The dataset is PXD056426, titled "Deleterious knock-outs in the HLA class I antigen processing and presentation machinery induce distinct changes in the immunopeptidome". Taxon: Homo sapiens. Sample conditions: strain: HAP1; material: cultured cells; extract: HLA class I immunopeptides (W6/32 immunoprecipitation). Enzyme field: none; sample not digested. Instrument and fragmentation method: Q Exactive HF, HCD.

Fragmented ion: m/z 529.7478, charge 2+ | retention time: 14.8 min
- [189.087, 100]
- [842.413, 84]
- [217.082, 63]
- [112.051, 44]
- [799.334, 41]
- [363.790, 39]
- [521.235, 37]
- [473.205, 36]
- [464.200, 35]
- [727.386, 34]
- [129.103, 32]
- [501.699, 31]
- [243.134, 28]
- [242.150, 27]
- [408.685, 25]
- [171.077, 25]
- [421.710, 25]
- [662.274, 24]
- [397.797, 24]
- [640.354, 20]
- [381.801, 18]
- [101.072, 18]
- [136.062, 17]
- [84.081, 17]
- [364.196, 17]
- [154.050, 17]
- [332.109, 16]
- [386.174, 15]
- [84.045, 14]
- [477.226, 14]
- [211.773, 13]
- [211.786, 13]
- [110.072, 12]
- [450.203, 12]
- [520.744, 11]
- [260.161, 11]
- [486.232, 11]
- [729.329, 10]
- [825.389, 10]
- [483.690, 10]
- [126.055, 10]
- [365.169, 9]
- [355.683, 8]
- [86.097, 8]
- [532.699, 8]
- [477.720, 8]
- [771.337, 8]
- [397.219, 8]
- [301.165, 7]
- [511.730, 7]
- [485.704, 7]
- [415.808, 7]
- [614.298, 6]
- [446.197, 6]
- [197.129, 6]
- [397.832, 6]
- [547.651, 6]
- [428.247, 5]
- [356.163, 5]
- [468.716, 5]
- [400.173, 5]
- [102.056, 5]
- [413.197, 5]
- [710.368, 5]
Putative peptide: SEDSSRHQL [very high, 99%]
Chemical formula: C41H67N15O18; Bonds covered: 7 of 8; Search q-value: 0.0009; Protein match: Protein Mis18-alpha (MIS18A, Q9NYP9); Position in protein: 36-44; Neutral mass: 1057.481 Da; Order taken from the database: S5-R6
Labelled peaks:
- [189.087, 100] <a2>
- [842.413, 84] <y7>
- [217.082, 63] <b2>
- [112.051, 44] <?>
- [799.334, 41] <b7>
- [363.790, 39] <?>
- [521.235, 37] <precursor-NH3^2>
- [473.205, 36] <?>
- [464.200, 35] <b8^2>
- [727.386, 34] <y6>
- [129.103, 32] <?>
- [501.699, 31] <?>
- [243.134, 28] <y2-NH3>
- [242.150, 27] <y2-H2O>
- [408.685, 25] <?>
- [171.077, 25] <?>
- [421.710, 25] <y7^2>
- [662.274, 24] <b6>
- [397.797, 24] <?>
- [640.354, 20] <y5>
- [381.801, 18] <?>
- [101.072, 18] <imm. Q>
- [136.062, 17] <?>
- [84.081, 17] <?>
- [364.196, 17] <y6^2>
- [154.050, 17] <?>
- [332.109, 16] <b3>
- [386.174, 15] <?>
- [84.045, 14] <imm. E-H2O>
- [477.226, 14] <y8-H2O^2>
- [211.773, 13] <?>
- [211.786, 13] <?>
- [110.072, 12] <imm. H>
- [450.203, 12] <?>
- [520.744, 11] <precursor-H2O^2>
- [260.161, 11] <y2>
- [486.232, 11] <y8^2>
- [729.329, 10] <?>
- [825.389, 10] <y7-NH3>
- [483.690, 10] <?>
- [126.055, 10] <?>
- [365.169, 9] <?>
- [355.683, 8] <y6-NH3^2>
- [86.097, 8] <imm. L/I>
- [532.699, 8] <?>
- [477.720, 8] <y8-NH3^2>
- [771.337, 8] <a7>
- [397.219, 8] <y3>
- [301.165, 7] <?>
- [511.730, 7] <?>
- [485.704, 7] <?>
- [415.808, 7] <?>
- [614.298, 6] <?>
- [446.197, 6] <int DSSR>
- [197.129, 6] <?>
- [397.832, 6] <?>
- [547.651, 6] <?>
- [428.247, 5] <?>
- [356.163, 5] <?>
- [468.716, 5] <?>
- [400.173, 5] <b7^2>
- [102.056, 5] <imm. E>
- [413.197, 5] <y7-NH3^2>
- [710.368, 5] <?>